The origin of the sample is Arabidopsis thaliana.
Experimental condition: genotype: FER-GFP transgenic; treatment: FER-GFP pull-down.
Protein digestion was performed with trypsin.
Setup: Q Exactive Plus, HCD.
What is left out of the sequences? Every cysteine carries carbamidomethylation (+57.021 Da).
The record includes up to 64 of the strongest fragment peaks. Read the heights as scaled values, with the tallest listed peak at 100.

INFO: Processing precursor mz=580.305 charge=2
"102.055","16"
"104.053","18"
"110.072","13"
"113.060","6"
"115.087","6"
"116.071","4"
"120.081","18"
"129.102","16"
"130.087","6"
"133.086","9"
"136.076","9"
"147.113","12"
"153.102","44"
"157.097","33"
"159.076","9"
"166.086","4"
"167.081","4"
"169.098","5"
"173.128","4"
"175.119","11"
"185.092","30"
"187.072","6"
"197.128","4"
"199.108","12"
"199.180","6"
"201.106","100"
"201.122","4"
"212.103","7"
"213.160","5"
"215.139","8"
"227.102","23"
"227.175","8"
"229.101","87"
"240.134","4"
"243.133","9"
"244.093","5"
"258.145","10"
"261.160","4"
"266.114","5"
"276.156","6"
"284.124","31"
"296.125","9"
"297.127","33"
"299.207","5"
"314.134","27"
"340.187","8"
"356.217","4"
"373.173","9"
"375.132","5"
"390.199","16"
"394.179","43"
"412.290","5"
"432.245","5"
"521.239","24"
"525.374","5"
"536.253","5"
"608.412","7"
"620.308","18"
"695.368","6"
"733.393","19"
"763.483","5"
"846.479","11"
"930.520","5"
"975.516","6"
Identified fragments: 147.113 is y1+ +K | 276.156 is y2+ +E | 390.199 is y3+ +N | 521.239 is y4+ +M | 620.308 is y5+ +V | 733.393 is y6+ +L | 846.479 is y7+ +L | 975.516 is y8+ +E | 185.092 is b2+ +SP | 314.134 is b3+ +E | 129.102 is y1-H2O+ | 130.087 is y1-NH3+ | 258.145 is y2-H2O+ | 373.173 is y3-NH3+ | 167.081 is b2-H2O+ | 296.125 is b3-H2O+ | 157.097 is a2+ | 340.187 is int. PEL | 356.217 is int. ELL | 375.132 is int. MNE | 102.055 is imm. E | 104.053 is imm. M
Leading candidate: SPELLVMNEK (0.99)
Molecular formula: C50H86N12O17S
Theoretical neutral mass: 1158.5955 Da
Bond coverage: 8 of 9
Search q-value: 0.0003
Precursor neutral mass: 1158.595 Da